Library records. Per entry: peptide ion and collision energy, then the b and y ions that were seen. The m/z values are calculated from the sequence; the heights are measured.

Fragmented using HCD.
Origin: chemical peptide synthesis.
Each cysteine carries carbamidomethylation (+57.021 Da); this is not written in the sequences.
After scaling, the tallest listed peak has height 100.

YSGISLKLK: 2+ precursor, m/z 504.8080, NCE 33
147.113; 18 y(1)
251.103; 40 b(2)
260.197; 20 y(2)
294.708; 2 y(5)^2+
308.124; 15 b(3)
351.250; 4 y(6)^2+
379.760; 10 y(7)^2+
388.292; 30 y(3)
421.208; 2 b(4)
423.276; 22 y(8)^2+
501.376; 17 y(4)
508.240; 2 b(5)
588.408; 93 y(5)
621.324; 1 b(6)
701.492; 15 y(6)
749.419; 2 b(7)
758.513; 100 y(7)
845.545; 97 y(8)
862.503; 4 b(8)

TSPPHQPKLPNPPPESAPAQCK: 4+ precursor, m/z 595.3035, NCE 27
147.113; 2 y(1)
189.087; 18 b(2)
302.150; 68 y(5)^2+
307.143; 7 y(2)
337.668; 3 y(6)^2+
381.184; 1 y(7)^2+
399.884; 1 b(11)^3+
432.235; 9 b(12)^3+
435.202; 4 y(3)
464.586; 7 b(13)^3+
493.775; 1 b(9)^2+
494.232; 1 y(9)^2+
506.239; 11 y(4)
539.951; 2 b(15)^3+
542.301; 1 b(10)^2+
542.758; 11 y(10)^2+
568.962; 1 b(16)^3+
591.285; 30 y(11)^2+
599.322; 48 b(11)^2+
603.292; 100 y(5)
647.849; 11 b(12)^2+
674.329; 7 y(6)
696.375; 7 b(13)^2+
698.358; 2 y(19)^3+
730.709; 12 y(20)^3+
761.361; 16 y(7)
809.423; 11 b(15)^2+
852.939; 14 b(16)^2+
865.948; 1 y(16)^2+
888.457; 12 b(17)^2+
890.404; 4 y(8)
986.542; 1 b(9)
987.456; 27 y(9)
1084.509; 7 y(10)
1197.637; 4 b(11)
1294.690; 1 b(12)

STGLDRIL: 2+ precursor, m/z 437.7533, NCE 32
132.102; 3 y(1)
189.087; 13 b(2)
246.108; 1 b(3)
401.287; 11 y(3)
516.314; 27 y(4)
629.398; 13 y(5)
630.321; 2 b(6)
686.420; 100 y(6)
787.467; 5 y(7)